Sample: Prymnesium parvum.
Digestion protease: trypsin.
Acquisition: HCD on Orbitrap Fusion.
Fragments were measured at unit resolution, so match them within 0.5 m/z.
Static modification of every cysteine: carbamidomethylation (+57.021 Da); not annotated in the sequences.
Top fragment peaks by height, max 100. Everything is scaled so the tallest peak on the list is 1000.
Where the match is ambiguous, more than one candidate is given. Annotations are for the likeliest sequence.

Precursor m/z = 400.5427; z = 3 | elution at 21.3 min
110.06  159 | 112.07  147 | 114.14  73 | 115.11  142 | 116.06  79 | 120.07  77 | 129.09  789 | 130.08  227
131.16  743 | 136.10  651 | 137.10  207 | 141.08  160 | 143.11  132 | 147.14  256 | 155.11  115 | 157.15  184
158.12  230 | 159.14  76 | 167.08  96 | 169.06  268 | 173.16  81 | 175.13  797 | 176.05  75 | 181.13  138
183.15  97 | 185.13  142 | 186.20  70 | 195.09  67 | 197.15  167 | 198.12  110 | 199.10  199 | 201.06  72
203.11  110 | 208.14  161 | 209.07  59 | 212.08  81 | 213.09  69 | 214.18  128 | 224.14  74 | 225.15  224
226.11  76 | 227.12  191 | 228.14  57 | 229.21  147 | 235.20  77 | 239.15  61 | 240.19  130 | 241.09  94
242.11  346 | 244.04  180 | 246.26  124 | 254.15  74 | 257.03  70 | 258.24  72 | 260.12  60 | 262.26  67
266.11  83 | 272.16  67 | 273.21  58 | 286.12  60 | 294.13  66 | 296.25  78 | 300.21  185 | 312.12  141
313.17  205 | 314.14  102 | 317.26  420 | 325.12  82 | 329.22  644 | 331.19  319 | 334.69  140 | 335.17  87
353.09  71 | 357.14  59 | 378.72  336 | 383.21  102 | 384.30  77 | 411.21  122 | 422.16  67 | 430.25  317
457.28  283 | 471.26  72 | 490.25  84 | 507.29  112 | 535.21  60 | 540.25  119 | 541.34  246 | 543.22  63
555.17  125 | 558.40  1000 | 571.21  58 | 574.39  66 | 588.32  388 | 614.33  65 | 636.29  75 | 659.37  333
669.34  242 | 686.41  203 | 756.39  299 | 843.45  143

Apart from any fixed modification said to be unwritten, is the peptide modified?
No reportable modification.

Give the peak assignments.
y1 +R at 175.13; y3 +PG at 329.22; y4 +K at 457.28; y5 +M at 588.32; y6 +A at 659.37; y7 +P at 756.39; y7^2+ at 378.72; y8 +S at 843.45; y8^2+ at 422.16; b2 +IQ at 242.11; b3 +D at 357.14; b5 +SP at 541.34; y1-H2O at 157.15; y1-NH3 at 158.12; y3-NH3 at 312.12; b2-H2O at 224.14; b2-NH3 at 225.15; a2 or y2-H2O at 214.18

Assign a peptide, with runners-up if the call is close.
- IQDSPAMKPGR (99%)

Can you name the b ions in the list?
b2, b3 and b5.

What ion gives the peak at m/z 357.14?
m/z 357.14 represents b3, namely the first 3 residues (IQD), charge 1+.

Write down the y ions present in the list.
y1, y3, y4, y5, y6, y7 and y8.

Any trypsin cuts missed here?
No, none.